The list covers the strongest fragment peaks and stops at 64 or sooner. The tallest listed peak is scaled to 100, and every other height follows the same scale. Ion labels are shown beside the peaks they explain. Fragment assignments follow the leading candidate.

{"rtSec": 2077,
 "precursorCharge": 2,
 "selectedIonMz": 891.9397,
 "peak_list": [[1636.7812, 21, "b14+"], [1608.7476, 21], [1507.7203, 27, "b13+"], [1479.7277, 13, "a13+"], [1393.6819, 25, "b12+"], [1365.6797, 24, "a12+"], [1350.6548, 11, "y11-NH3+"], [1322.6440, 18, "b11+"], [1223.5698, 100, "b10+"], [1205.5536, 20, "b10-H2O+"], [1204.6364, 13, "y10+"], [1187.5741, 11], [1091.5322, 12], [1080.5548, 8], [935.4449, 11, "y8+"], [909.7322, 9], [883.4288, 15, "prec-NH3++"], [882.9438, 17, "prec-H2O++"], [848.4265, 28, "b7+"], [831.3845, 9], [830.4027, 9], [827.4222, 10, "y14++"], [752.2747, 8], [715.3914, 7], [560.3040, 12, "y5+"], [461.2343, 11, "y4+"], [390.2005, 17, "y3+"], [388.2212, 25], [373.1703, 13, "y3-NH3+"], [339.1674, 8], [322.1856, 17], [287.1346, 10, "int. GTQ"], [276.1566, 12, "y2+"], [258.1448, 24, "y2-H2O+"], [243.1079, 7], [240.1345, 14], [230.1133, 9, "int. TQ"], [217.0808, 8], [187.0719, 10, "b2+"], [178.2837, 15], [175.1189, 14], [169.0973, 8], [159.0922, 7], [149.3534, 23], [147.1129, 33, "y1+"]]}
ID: EGTQYLRPYDVANEK
How sure: 0.99
Modifications: none | Theoretical neutral mass: 1781.8584 Da | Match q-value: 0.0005 | Order not shown by the fragments: T3-Y5, L6-R7, P8-D10

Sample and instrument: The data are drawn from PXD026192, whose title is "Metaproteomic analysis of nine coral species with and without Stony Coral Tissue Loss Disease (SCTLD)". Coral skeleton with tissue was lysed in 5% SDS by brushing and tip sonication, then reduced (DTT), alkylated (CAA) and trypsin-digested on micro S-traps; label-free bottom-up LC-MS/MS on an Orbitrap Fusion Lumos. The sample: organism: Meandrina meandrites; material: coral nubbin (tissue with skeleton). Proteins were cut into peptides with trypsin. Instrument for these spectra: Orbitrap Fusion Lumos.